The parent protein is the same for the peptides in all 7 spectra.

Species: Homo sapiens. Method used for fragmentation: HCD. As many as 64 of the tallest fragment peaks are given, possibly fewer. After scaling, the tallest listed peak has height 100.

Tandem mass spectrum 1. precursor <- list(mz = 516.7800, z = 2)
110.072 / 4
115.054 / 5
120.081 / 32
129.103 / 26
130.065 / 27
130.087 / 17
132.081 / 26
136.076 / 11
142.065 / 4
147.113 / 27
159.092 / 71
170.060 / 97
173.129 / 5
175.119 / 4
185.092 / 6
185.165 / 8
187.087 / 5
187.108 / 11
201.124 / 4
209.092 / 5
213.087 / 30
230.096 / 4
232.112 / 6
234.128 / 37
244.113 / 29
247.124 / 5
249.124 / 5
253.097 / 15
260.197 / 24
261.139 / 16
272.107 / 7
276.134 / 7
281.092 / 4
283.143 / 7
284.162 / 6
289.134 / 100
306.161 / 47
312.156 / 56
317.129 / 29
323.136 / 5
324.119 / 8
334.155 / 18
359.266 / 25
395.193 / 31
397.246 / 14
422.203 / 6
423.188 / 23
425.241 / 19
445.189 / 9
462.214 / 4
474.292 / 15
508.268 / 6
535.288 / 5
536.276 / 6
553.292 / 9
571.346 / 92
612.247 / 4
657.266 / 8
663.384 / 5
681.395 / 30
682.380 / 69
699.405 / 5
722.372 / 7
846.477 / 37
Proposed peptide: WFQPDVLK, probability 99%
Fragment annotation: 120.081 (F immonium), 129.103 (y1-18), 130.087 (y1-17), 147.113 (y1), 159.092 (W immonium), 185.092 (internal PD-28), 213.087 (internal PD), 260.197 (y2), 276.134 (internal FQ), 306.161 (a2), 312.156 (internal PDV), 334.155 (b2), 359.266 (y3), 425.241 (internal PDVL), 445.189 (b3-17), 462.214 (b3), 474.292 (y4), 508.268 (precursor-17^2+), 571.346 (y5), 657.266 (b5-17), 681.395 (y6-18), 682.380 (y6-17), 699.405 (y6), 846.477 (y7)

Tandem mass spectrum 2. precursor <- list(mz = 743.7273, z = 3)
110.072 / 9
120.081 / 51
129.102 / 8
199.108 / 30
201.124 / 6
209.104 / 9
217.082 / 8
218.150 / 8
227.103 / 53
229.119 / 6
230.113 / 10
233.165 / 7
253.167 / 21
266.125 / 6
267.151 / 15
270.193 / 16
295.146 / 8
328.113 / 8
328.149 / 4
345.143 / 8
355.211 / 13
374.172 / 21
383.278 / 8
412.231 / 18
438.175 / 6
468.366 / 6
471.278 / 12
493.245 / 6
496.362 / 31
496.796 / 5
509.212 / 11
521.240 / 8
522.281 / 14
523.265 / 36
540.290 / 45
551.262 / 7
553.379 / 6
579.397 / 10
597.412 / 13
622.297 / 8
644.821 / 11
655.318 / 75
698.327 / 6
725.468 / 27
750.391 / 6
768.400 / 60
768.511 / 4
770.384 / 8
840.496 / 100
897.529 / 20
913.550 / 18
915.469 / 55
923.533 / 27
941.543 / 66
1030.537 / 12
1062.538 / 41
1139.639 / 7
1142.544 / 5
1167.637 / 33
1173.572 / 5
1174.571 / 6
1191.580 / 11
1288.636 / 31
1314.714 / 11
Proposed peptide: (ac)-VKILTQDTPEFFIDQGHAK, probability 99%
Fragment annotation: 110.072 (H immonium), 120.081 (F immonium), 129.102 (y1-18), 199.108 (internal TP), 201.124 (y2-17), 209.104 (internal HA), 217.082 (internal DT), 218.150 (y2), 227.103 (internal PE), 229.119 (internal ID), 230.113 (internal TQ), 266.125 (internal GHA), 267.151 (internal FF-28), 295.146 (internal FF), 328.149 (internal TPE), 345.143 (internal TQD), 355.211 (y3), 374.172 (internal PEF), 412.231 (y4), 438.175 (internal DQGH), 471.278 (b8^2+), 521.240 (internal PEFF), 523.265 (y5-17), 540.290 (y5), 579.397 (b5-18), 644.821 (y11^2+), 655.318 (y6), 725.468 (b6), 750.391 (y7-18), 768.400 (y7), 840.496 (b7), 915.469 (y8), 923.533 (b8-18), 941.543 (b8), 1062.538 (y9), 1139.639 (a10), 1167.637 (b10), 1173.572 (y10-18), 1174.571 (y10-17), 1191.580 (y10), 1288.636 (y11), 1314.714 (b11)

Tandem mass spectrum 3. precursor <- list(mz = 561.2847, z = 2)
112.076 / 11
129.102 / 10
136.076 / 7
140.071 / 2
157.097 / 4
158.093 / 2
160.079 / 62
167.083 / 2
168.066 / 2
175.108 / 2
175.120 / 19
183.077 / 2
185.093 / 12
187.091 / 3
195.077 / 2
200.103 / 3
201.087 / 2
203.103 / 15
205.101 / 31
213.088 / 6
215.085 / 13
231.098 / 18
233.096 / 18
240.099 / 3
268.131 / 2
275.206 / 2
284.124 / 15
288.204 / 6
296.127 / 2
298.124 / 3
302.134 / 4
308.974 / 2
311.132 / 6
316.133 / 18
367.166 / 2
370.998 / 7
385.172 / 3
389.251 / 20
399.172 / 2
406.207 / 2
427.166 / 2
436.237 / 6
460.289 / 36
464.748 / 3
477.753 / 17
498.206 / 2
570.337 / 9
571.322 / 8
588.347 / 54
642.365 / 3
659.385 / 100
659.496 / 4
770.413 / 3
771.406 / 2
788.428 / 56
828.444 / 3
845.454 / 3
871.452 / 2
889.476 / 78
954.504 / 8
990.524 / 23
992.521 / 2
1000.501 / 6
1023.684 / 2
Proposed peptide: MTTEAQATIR, probability 99%
Fragment annotation: 158.093 (y1-17), 175.108 (internal TT-28), 175.120 (y1), 183.077 (internal EA-18), 185.093 (internal TT-18), 200.103 (internal AQ), 201.087 (internal EA), 203.103 (internal TT), 205.101 (a2), 213.088 (internal TE-18), 215.085 (b2-18), 231.098 (internal TE), 233.096 (b2), 284.124 (internal TEA-18), 288.204 (y2), 302.134 (internal TEA), 316.133 (b3-18), 389.251 (y3), 436.237 (y8-18^2+), 460.289 (y4), 570.337 (y5-18), 571.322 (y5-17), 588.347 (y5), 642.365 (y6-17), 659.385 (y6), 770.413 (y7-18), 771.406 (y7-17), 788.428 (y7), 889.476 (y8), 990.524 (y9)

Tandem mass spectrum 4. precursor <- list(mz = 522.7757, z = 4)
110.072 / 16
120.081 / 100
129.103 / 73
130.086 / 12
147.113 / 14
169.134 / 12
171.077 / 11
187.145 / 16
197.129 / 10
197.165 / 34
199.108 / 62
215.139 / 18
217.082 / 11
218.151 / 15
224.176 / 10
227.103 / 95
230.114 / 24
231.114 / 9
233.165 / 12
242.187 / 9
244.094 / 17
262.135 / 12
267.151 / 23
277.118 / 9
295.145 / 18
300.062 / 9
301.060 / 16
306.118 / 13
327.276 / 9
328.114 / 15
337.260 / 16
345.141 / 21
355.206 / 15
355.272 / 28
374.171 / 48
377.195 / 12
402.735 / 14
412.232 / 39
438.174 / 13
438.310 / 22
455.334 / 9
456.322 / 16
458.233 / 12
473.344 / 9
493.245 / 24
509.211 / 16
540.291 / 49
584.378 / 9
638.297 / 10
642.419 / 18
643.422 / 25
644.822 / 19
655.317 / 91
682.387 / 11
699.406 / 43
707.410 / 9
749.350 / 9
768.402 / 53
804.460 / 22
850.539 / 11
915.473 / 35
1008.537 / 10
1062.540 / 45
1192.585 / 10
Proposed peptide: KILTQDTPEFFIDQGHAK, probability 99%
Fragment annotation: 110.072 (H immonium), 120.081 (F immonium), 129.103 (y1-18), 130.086 (y1-17), 147.113 (y1), 169.134 (b3-18^2+), 187.145 (internal LT-28), 197.129 (internal LT-18), 199.108 (internal TP), 215.139 (internal LT), 217.082 (internal DT), 218.151 (y2), 224.176 (b2-18), 227.103 (internal PE), 230.114 (internal TQ), 242.187 (b2), 244.094 (internal QD), 262.135 (y5-17^2+), 267.151 (internal FF-28), 277.118 (internal EF), 295.145 (internal FF), 327.276 (a3), 337.260 (b3-18), 345.141 (internal TQD), 355.206 (y3), 355.272 (b3), 374.171 (internal PEF), 412.232 (y4), 438.174 (internal DQGH), 438.310 (b4-18), 456.322 (b4), 540.291 (y5), 584.378 (b5), 638.297 (y6-17), 644.822 (y11^2+), 655.317 (y6), 699.406 (b6), 749.350 (internal PEFFID), 768.402 (y7), 915.473 (y8), 1008.537 (b9-18), 1062.540 (y9)

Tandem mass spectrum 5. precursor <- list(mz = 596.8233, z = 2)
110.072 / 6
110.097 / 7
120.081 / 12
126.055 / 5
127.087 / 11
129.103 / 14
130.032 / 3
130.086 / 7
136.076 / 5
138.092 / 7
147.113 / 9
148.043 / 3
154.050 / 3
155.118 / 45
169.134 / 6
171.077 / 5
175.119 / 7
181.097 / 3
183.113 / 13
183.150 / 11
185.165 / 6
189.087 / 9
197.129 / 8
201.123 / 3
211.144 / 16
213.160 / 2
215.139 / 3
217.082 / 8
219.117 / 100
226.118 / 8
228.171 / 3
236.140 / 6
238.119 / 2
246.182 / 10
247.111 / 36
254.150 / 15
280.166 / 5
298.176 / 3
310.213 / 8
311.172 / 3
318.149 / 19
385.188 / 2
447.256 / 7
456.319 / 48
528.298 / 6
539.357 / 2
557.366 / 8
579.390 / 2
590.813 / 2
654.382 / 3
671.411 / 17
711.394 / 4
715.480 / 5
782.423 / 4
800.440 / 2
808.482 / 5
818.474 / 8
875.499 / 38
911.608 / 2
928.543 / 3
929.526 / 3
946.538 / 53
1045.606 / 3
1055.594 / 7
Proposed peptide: M(ox)VAGFNTPLVK, probability 99%
Fragment annotation: 120.081 (F immonium), 129.103 (y1-18), 130.086 (y1-17), 147.113 (y1), 183.113 (b2-64), 183.150 (internal PL-28), 185.165 (internal LV-28), 211.144 (internal PL), 213.160 (internal LV), 219.117 (a2), 228.171 (y2-18), 246.182 (y2), 247.111 (b2), 254.150 (b3-64), 310.213 (internal PLV), 311.172 (b4-64), 318.149 (b3), 456.319 (y4), 539.357 (y5-18), 557.366 (y5), 654.382 (y6-17), 671.411 (y6), 818.474 (y7), 875.499 (y8), 946.538 (y9), 1045.606 (y10)

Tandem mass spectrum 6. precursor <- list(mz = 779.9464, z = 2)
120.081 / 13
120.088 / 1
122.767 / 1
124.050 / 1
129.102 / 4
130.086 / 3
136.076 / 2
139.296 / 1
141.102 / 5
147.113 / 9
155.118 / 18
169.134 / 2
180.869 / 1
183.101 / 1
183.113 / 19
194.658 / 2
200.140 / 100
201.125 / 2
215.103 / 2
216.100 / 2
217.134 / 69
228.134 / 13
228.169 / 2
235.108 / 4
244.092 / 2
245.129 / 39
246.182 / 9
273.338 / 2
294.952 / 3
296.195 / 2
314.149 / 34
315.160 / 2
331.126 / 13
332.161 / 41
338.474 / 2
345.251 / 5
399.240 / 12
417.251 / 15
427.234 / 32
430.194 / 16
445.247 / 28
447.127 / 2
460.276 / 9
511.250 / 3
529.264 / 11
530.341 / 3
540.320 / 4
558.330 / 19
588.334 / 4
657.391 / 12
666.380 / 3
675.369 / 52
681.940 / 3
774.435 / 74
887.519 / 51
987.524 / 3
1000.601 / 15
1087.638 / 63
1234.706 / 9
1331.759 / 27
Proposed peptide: NIPFSLIVSQDVVK, probability 99%
Fragment annotation: 120.081 (F immonium), 129.102 (y1-18), 130.086 (y1-17), 147.113 (y1), 183.113 (internal SL-18), 200.140 (a2), 201.125 (internal SL), 215.103 (internal DV), 216.100 (internal SQ), 217.134 (internal PF-28), 228.134 (b2), 228.169 (y2-18), 235.108 (internal FS), 244.092 (internal QD), 245.129 (internal PF), 246.182 (y2), 314.149 (internal PFS-18), 331.126 (internal SQD), 332.161 (internal PFS), 345.251 (y3), 430.194 (internal VSQD), 445.247 (internal IPFS), 460.276 (y4), 558.330 (internal PFSLI), 588.334 (y5), 666.380 (y12^2+), 675.369 (y6), 774.435 (y7), 887.519 (y8), 1000.601 (y9), 1087.638 (y10), 1234.706 (y11), 1331.759 (y12)

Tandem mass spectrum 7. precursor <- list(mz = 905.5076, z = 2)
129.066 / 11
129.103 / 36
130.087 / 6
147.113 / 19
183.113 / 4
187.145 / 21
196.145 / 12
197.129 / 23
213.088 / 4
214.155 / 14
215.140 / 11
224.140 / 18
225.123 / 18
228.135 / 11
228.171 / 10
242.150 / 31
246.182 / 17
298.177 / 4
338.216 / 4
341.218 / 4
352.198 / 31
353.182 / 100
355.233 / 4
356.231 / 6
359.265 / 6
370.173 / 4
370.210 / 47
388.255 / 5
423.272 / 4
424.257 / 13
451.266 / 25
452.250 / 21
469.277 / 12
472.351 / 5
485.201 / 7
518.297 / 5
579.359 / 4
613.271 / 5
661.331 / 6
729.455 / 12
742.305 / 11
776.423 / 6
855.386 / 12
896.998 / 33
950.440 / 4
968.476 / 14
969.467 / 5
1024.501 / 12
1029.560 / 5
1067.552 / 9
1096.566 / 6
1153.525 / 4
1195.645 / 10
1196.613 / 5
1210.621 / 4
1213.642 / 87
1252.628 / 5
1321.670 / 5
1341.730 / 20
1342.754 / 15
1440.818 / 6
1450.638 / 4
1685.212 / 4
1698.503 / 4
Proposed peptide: QLQVKPSANDQELLVK, probability 99%
Fragment annotation: 129.103 (y1-18), 130.087 (y1-17), 147.113 (y1), 214.155 (a2), 224.140 (b2-18), 225.123 (b2-17), 228.135 (internal QV), 228.171 (y2-18), 242.150 (b2), 246.182 (y2), 341.218 (internal LQV), 352.198 (b3-18), 353.182 (b3-17), 356.231 (internal QVK), 359.265 (y3), 370.173 (internal PSAN), 370.210 (b3), 451.266 (b4-18), 452.250 (b4-17), 469.277 (b4), 472.351 (y4), 485.201 (internal PSAND), 579.359 (b5-18), 661.331 (b12-17^2+), 729.455 (y6), 776.423 (y14-17^2+), 896.998 (precursor-17^2+), 1029.560 (y9), 1195.645 (y11-18), 1196.613 (y11-17), 1213.642 (y11), 1341.730 (y12), 1440.818 (y13)

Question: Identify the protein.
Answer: BPI fold-containing family B member 1 (BPIFB1, Q8TDL5).

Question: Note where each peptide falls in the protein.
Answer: QLQVKPSANDQELLVK (96-111), MVAGFNTPLVK (116-126), MTTEAQATIR (133-142), NIPFSLIVSQDVVK (277-290), VKILTQDTPEFFIDQGHAK (338-356), KILTQDTPEFFIDQGHAK (339-356), WFQPDVLK (416-423).

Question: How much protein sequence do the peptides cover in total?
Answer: Sequence coverage: 78/484 residues, 16%.